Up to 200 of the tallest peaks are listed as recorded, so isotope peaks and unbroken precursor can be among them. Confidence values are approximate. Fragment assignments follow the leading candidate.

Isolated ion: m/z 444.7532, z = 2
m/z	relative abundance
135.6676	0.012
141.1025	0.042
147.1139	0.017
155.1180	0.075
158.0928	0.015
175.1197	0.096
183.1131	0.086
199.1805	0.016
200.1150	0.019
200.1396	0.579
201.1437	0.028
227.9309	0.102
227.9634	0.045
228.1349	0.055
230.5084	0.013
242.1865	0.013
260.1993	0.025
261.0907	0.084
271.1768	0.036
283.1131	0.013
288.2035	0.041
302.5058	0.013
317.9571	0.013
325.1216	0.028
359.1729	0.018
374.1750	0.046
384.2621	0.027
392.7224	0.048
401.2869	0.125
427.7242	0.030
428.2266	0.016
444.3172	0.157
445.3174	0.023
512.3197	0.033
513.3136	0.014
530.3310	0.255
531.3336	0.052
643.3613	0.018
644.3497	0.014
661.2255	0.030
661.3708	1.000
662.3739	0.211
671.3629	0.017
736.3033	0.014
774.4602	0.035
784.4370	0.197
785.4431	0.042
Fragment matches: 661.3708 = y5 | 200.1396 = a2 | 530.3310 = y4 | 662.3739 = y5 iso1 | 401.2869 = y3 | 175.1197 = y1 | 261.0907 = internal ME | 228.1349 = b2 | 531.3336 = y4 iso1 | 374.1750 = internal IME | 288.2035 = y2 | 271.1768 = y2-NH3 | 774.4602 = y6 | 512.3197 = y4-H2O | 201.1437 = a2 iso1 | 384.2621 = y3-NH3 | 643.3613 = y5-H2O | 359.1729 = b3 | 158.0928 = y1-NH3 | 644.3497 = y5-NH3
Suggested sequence: NIMEILR
Assignment confidence: almost certain
Mods: none; Precursor mass error: +2.2 ppm; Bonds covered: 6 of 6; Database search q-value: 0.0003; Observed mass: 887.492 Da; Residues the ladder does not order: none

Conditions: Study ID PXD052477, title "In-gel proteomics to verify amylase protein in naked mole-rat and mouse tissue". Species in the dataset: Mus musculus and Heterocephalus glaber. Tissue homogenized in RIPA, SDS-PAGE, gel bands (22-65 kDa) excised, reduced, alkylated, trypsin digested, StageTip cleanup; nanoLC C18 on Orbitrap Exploris 480 with FAIMS (-40/-60 V), DDA top 12. The sample: extract: in-gel tryptic digest. Digestion: trypsin. Spectra were recorded on Orbitrap Exploris 480 using HCD fragmentation.